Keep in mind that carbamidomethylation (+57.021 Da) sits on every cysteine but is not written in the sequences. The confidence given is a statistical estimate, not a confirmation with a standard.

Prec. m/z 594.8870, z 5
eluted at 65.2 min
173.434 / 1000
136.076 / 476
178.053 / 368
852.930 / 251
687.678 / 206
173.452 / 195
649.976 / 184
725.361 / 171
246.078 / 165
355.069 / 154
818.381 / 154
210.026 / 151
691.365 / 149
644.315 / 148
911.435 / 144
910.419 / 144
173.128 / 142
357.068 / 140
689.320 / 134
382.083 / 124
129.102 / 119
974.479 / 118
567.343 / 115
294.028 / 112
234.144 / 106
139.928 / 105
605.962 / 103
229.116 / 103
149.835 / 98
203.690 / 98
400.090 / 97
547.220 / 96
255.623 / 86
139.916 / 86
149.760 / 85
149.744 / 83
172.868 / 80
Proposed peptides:
1. QMGETYSLLDQGHEAEQSRPQTIHSK, high, 90%
Modifications: none
Monoisotopic mass: 2969.3937 Da
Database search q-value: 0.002
Source protein: Centrosomal protein of 85 kDa-like (Cep85l, A0A1W2P884)
Residues: 679-704
Species: Mus musculus
Precursor neutral mass: 2969.399 Da
Peak assignments:
129.102,y1-H2O
136.076,immonium Y
234.144,y2
547.220,b5
649.976,y17+++
687.678,y18+++
691.365,y12++
725.361,y19+++
852.930,y15++
974.479,y17++

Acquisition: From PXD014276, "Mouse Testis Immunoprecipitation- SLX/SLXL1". Origin (species): Mus musculus. Conditions of this sample: material: testis lysate; treatment: SLX/SLXL1 antibody immunoprecipitation. Proteolysis was carried out with trypsin. Which fragmentation method? HCD.